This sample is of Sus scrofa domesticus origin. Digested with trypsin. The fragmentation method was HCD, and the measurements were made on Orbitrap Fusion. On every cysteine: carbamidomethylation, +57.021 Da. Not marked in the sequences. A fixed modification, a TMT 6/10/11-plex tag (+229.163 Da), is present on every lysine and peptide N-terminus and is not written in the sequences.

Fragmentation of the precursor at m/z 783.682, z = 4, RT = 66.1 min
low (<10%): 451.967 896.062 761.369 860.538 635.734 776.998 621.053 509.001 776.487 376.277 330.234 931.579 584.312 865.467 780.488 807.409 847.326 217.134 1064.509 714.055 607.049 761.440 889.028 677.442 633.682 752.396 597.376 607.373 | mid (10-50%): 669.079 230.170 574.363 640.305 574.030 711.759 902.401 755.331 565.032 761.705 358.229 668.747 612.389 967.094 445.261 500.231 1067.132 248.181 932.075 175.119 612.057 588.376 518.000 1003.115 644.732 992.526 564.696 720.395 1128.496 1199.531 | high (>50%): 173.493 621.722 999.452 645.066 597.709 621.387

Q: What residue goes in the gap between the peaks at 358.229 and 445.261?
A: Observed 87.032, residue mass 87.032, matched to serine (S).

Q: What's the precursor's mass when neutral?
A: Multiplying (m/z − 1.00728) by 4 gives a neutral mass of 3130.699 Da.

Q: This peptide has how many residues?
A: Length: 23 residues.

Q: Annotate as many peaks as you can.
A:
- y1, 175.119
- y5, 640.305
- y6, 755.331
- y7, 902.401
- y8, 999.452
- y8++, 500.231
- y9, 1128.496
- y10, 1199.531
- b1, 358.229
- b2, 445.261
- b6++, 677.442
- b6+++, 451.967
- b8+++, 518.000
- b10++, 860.538
- b10+++, 574.030
- b11++, 896.062
- b11+++, 597.709
- b12++, 931.579
- b12+++, 621.387
- b13++, 967.094
- b13+++, 645.066
- b14+++, 668.747
- b15++, 1067.132
- b15+++, 711.759
- a1, 330.234
- cleaved tag, 230.170
- b10+++ iso1, 574.363
- b12+++ iso1, 621.722
- b14+++ iso1, 669.079
- b12++ iso1, 932.075

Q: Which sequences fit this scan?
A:
#1 QSPPKKPTPAAAAAEPFDNSTYR	0.99

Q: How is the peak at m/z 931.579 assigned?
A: The ion b12++ gives the peak at m/z 931.579; it corresponds to the first 12 residues (QSPPKKPTPAAA), charge 2+.

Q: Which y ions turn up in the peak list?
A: y1, y5, y6, y7, y8, y9 and y10.

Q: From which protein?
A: NADH dehydrogenase [ubiquinone] flavoprotein 3, mitochondrial (A0A480TFA5), residues 77 to 99.